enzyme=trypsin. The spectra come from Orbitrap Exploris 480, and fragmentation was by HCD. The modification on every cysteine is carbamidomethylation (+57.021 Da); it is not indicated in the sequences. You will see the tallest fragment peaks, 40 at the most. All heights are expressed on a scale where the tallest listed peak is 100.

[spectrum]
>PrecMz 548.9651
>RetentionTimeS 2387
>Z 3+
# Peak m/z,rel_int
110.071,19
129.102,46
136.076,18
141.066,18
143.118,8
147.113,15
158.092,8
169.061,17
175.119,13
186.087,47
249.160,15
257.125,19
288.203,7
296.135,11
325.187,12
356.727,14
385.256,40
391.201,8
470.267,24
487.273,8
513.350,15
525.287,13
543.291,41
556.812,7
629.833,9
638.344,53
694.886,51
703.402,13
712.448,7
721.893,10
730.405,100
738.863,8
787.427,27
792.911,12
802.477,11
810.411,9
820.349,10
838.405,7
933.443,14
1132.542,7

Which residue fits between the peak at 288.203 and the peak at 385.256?
Here the gap is 97.053, a match for proline (P) with its residue mass of 97.053.

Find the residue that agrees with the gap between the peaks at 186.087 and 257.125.
That is a gap of 71.038, so it matches alanine (A) (residue mass 71.037).

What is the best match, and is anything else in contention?
ANALYREDAQKPLR
Conf.: confident, 99%
Close rivals: none

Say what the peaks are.
175.119 is y1, 288.203 is y2, 385.256 is y3, 513.350 is y4, 712.448 is y6, 356.727 is y6^2+, 556.812 is y9^2+, 638.344 is y10^2+, 694.886 is y11^2+, 730.405 is y12^2+, 487.273 is y12^3+, 787.427 is y13^2+, 525.287 is y13^3+, 186.087 is b2, 257.125 is b3, 933.443 is b8, 1132.542 is b10, 629.833 is y10-NH3^2+, 721.893 is y12-NH3^2+, 169.061 is b2-NH3, 158.092 is a2, 543.291 is precursor-NH3^3+, 136.076 is immonium Y